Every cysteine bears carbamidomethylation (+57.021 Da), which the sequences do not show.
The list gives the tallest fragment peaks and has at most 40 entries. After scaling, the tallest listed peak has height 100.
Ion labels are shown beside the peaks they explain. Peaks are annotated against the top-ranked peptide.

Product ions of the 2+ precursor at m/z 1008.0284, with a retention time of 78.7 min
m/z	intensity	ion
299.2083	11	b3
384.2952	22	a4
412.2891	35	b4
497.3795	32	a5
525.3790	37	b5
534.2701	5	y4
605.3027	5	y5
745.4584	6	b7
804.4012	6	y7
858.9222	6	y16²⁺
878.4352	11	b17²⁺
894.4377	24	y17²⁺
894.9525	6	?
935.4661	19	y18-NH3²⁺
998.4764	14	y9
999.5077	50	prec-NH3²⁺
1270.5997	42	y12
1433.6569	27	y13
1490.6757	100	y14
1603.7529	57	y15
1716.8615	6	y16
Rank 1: KVAIIGYGSQGHAQACNLK (confidence 0.99)
Mods: only the fixed ones
Elemental formula: C87H143N27O26S
Precursor error: +0.2 ppm
Share of listed intensity explained: 99%
Bonds covered: 11 of 18
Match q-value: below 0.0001
Source protein: Ketol-acid reductoisomerase (NADP(+)) (ilvC, Q88DZ0)
Residues: 18-36
Observed mass: 2014.042 Da
Stretches of unproven order: K1-V2, G8-Q10, G11-H12, A13-Q14, C16-N17, L18-K19

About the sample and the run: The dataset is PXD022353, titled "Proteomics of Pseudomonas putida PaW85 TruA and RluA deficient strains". Origin (species): Pseudomonas putida KT2440. The sample: strain: PaW85 (KT2440 isogenic); material: whole cells; genotype: wild type; medium: M9 glucose + casamino acids; time: mid-log phase. The enzyme used for digestion was trypsin. Instrument = LTQ Orbitrap XL.